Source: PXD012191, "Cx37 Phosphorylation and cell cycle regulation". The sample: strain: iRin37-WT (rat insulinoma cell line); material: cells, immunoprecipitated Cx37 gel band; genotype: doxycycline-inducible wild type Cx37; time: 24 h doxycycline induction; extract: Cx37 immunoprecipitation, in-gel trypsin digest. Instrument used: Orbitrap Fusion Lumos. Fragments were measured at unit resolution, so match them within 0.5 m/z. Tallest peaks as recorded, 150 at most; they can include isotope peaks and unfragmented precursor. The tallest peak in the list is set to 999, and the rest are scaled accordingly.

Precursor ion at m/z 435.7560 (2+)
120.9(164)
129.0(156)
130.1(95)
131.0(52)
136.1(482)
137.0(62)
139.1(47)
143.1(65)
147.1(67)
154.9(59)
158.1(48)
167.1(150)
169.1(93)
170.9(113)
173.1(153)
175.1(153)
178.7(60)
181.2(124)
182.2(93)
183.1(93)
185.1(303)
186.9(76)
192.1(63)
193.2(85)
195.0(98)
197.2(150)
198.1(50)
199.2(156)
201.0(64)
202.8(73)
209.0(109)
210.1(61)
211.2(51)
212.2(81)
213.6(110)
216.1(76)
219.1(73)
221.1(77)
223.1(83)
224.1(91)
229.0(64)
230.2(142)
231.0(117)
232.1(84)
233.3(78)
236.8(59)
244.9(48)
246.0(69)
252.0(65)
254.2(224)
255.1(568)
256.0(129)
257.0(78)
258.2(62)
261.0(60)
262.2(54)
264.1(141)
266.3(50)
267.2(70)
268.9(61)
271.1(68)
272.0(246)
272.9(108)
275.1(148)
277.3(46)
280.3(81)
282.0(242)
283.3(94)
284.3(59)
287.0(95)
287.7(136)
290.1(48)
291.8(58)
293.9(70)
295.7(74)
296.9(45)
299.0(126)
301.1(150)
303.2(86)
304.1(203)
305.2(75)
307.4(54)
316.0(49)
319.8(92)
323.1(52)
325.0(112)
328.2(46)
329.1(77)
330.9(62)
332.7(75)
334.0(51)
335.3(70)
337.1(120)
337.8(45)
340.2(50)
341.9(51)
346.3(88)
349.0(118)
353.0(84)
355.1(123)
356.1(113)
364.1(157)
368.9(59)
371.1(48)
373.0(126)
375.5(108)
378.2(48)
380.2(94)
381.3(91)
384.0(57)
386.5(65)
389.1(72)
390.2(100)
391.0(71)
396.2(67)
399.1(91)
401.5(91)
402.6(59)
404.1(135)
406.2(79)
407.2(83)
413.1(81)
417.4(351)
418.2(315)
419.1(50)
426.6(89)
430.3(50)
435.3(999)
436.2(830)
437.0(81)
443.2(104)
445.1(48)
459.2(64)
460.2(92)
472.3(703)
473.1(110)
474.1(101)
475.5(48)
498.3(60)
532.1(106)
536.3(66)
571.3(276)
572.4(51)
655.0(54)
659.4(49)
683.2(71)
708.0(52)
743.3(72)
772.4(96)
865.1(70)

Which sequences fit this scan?
[Ammonia-loss]-QSTVAIIR
Confidence: 99%

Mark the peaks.
- 158.1: y1-NH3
- 175.1: y1
- 199.2: b2
- 272.0: a3
- 282.0: b3-H2O
- 399.1: b4
- 472.3: y4
- 473.1: y4 13C
- 571.3: y5
- 572.4: y5 13C